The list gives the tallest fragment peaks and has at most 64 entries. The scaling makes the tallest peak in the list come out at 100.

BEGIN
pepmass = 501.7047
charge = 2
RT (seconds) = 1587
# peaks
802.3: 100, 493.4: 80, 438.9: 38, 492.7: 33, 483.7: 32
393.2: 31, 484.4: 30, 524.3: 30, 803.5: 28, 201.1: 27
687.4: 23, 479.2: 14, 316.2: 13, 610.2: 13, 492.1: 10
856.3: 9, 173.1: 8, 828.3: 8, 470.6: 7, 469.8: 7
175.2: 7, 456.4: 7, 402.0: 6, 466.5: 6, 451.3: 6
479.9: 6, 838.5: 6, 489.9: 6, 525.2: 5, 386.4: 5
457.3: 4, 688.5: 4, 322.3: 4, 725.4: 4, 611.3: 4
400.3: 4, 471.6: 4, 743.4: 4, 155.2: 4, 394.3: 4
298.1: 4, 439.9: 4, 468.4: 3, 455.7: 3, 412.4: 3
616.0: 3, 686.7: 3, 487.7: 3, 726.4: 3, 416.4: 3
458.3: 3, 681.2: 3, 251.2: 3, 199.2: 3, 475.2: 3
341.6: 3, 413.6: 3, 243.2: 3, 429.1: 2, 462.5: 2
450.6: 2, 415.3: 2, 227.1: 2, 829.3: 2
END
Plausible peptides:
- AEDYMAM(ox)R	0.99
Modifications: oxidation on M7
Formula: C40H63N11O15S2
Monoisotopic mass: 1001.3947 Da
Precursor mass error: +0.2 ppm
Intensity explained: 51%
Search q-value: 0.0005
Protein: Oligopeptide transport system substrate-binding protein (SAMN02745229_00303, A0A1M5QH46)
Position in protein: 163-170
Protein's organism: Butyrivibrio fibrisolvens
Stretches of unproven order: A1-E2
Explained peaks:
m/z 173.1: a2
m/z 175.2: y1
m/z 201.1: b2
m/z 298.1: b3-H2O
m/z 316.2: b3
m/z 322.3: y2
m/z 393.2: y3
m/z 394.3: y3 isotope
m/z 479.2: b4
m/z 492.7: parent-H2O^2+
m/z 524.3: y4
m/z 525.2: y4 isotope
m/z 610.2: b5
m/z 611.3: b5 isotope
m/z 681.2: b6
m/z 687.4: y5
m/z 688.5: y5 isotope
m/z 802.3: y6
m/z 803.5: y6 isotope
m/z 828.3: b7
m/z 829.3: b7 isotope

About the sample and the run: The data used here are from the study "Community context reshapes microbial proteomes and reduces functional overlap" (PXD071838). Protein cleavage by trypsin. Fragmentation was done with CID. Fragment tolerance: 0.5 m/z.